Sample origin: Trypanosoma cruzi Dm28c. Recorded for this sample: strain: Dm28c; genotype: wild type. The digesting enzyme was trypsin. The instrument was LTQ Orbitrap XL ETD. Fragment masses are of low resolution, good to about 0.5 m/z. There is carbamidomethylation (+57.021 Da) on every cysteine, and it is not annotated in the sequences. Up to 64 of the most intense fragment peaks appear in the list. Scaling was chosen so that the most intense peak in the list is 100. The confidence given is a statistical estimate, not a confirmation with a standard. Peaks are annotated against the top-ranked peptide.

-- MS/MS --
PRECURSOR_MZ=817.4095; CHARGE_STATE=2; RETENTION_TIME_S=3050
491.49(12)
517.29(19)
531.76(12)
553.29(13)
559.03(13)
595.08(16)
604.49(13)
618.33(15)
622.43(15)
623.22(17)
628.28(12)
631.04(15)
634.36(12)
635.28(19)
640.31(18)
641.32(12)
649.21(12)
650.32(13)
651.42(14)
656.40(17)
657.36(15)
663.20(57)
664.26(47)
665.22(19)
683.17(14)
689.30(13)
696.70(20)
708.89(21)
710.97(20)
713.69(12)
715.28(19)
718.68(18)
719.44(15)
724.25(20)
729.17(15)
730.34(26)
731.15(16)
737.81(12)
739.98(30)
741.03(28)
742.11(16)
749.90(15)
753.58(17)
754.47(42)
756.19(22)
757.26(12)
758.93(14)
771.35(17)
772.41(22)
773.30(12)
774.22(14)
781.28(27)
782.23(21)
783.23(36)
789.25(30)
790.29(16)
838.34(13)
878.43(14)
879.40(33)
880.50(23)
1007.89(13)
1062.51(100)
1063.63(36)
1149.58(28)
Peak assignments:
1062.51,y_9
1063.63,y_9 M+1
1149.58,y_10
622.43,y_5
651.42,b_6-H2O
Sequence: IEELSPFPVAEM[Oxidation]QK [good, 90%]
Modified residues: oxidation on M12
Formula: C73H116N16O24S
Calculated mass: 1632.8069 Da
Precursor error: -1.5 ppm
Cleavages seen: 3 of 13
Observed mass: 1632.804 Da
Residues whose order the peaks leave open: I1-L4, P6-V9, A10-K14